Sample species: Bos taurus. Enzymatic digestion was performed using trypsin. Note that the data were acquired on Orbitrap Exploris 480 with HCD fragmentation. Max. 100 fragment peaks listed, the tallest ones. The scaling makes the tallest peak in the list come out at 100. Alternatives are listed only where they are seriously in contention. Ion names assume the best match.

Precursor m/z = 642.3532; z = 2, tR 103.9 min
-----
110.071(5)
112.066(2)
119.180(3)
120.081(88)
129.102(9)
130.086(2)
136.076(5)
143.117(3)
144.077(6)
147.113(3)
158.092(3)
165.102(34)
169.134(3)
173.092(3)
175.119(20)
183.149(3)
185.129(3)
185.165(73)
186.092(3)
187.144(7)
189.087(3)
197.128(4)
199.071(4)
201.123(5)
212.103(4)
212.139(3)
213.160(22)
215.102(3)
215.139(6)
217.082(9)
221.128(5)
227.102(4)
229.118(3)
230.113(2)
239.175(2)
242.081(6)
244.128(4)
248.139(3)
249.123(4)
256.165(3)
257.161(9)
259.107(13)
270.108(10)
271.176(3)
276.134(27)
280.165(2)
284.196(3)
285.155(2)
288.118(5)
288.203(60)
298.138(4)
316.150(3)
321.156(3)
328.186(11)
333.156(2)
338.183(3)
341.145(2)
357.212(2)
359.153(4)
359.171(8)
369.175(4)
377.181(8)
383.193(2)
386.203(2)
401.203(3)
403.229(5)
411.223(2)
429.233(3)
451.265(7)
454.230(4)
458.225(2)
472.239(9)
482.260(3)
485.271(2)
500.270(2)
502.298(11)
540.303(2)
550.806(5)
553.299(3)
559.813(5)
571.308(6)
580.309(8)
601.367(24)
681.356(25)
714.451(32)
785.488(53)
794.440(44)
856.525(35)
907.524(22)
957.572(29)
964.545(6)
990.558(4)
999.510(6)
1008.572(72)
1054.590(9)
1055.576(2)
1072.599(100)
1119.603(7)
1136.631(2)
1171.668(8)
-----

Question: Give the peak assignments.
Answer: 120.081 [immonium F], 136.076 [immonium Y], 158.092 [y1-NH3], 175.119 [y1], 248.139 [a2], 259.107 [b2-NH3], 276.134 [b2], 321.156 [y2-NH3], 338.183 [y2], 359.171 [b3-H2O], 377.181 [b3], 451.265 [y3], 559.813 [y9-H2O 2+], 580.309 [y4], 681.356 [y5], 794.440 [y6], 907.524 [y7], 990.558 [y8-H2O], 1008.572 [y8], 1119.603 [y9-NH3], 1136.631 [y9]

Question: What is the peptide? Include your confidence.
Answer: FQTILTEIYR - confident

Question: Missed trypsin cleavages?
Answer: None were missed.

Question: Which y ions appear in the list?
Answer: y1, y2, y3, y4, y5, y6, y7, y8 and y9.

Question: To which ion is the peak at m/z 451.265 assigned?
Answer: m/z 451.265, ion y3, the last 3 residues (IYR), charge 1+.